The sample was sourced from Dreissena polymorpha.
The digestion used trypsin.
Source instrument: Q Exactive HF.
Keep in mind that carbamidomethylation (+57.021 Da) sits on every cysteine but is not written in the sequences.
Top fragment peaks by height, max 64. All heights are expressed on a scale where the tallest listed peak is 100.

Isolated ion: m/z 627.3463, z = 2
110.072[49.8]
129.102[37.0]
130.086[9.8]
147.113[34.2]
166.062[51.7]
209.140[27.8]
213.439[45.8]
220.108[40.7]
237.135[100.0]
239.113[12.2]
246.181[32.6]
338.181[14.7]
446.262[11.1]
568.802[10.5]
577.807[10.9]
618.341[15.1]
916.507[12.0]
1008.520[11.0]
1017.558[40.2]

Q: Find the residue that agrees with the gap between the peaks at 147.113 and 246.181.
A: Observed difference: 99.068. Matching residue: valine (V). Residue mass: 99.068.

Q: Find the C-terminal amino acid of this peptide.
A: Lysine, i.e. K.

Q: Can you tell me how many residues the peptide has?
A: The peptide is 12 residues long.

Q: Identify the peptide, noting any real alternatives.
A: VHTKDAGVAEVK (very strong)

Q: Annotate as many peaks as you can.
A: 147.113 (y1); 246.181 (y2); 446.262 (y4); 916.507 (y9); 1017.558 (y10); 577.807 (y11(2+)); 237.135 (b2); 338.181 (b3); 1008.520 (b10); 129.102 (y1-18); 130.086 (y1-17); 568.802 (y11-18(2+)); 209.140 (a2); 618.341 (parent-18(2+)); 239.113 (HT internal); 110.072 (immonium H)